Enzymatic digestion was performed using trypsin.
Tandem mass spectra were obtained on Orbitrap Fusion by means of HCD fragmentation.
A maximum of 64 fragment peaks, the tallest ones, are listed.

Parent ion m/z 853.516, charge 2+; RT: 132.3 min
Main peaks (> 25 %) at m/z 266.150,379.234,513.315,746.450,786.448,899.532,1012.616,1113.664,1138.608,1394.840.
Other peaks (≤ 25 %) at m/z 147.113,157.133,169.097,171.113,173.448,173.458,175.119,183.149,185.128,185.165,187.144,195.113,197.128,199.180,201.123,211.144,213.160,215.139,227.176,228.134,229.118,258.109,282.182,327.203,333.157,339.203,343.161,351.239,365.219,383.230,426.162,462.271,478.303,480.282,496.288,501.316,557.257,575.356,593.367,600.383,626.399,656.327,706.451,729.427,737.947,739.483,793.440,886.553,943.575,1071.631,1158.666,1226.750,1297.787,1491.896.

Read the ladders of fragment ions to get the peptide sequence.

Precursor record: m/z 853.516 | charge 2+ | neutral mass 1705.017 Da.

The y ladder begins at 19.018 (water plus a proton) and is read from the C-terminus:
y1 175.119: +156.101 = R
y 501.316: +326.197 = an open gap
y 600.383: +99.067 = V
y 729.427: +129.044 = E
y 786.448: +57.021 = G
y 899.532: +113.084 = L/I
y 1012.616: +113.084 = L/I
y 1113.664: +101.048 = T
y 1226.750: +113.086 = L/I
y 1297.787: +71.037 = A
y 1394.840: +97.053 = P
y 1491.896: +97.056 = P
How far from the last y ion to MH+? 214.13 = a gap that fits L/I + T (order open)

The b series goes from the N-terminus, and its starting value is a proton (1.007):
b2 215.139: +214.132 = a gap that fits L/I + T (order open)
b 480.282: +265.143 = a gap that fits H + K (order open)
b 593.367: +113.085 = L/I

Sequence with mass gaps: [214.132]PPALTLLGEV[326.197]R. Mass does not tell L from I, so L stands for either.

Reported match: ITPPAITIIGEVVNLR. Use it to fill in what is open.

214.132 Da is IT, whose residues add up to 214.132.
326.197 Da is VNL, whose residues add up to 326.195.
Total: 1705.014 Da calculated, 1705.017 Da from the precursor.

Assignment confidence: confident, 99%
Interpreted peaks:
y14^2	746.450
y10	1113.664
y8	899.532
y7	786.448
PPA internal	266.150
PPAI internal	379.234
y9	1012.616
y13	1394.840
PA internal	169.097
y11	1226.750
y12	1297.787
y1	175.119
b5	480.282
II-28 internal	199.180
PAI internal	282.182
b6	593.367
II internal	227.176
AI internal	185.128
y5	600.383
AI-28 internal	157.133
b5-18	462.271
EV-28 internal	201.123
PP internal	195.113
a2	187.144
b2-18	197.128
PAIT internal	383.230
y14	1491.896
b2	215.139
EV internal	229.118
NL internal	228.134
b6-18	575.356
VNL internal	327.203
y6	729.427
y4	501.316
IG internal	171.113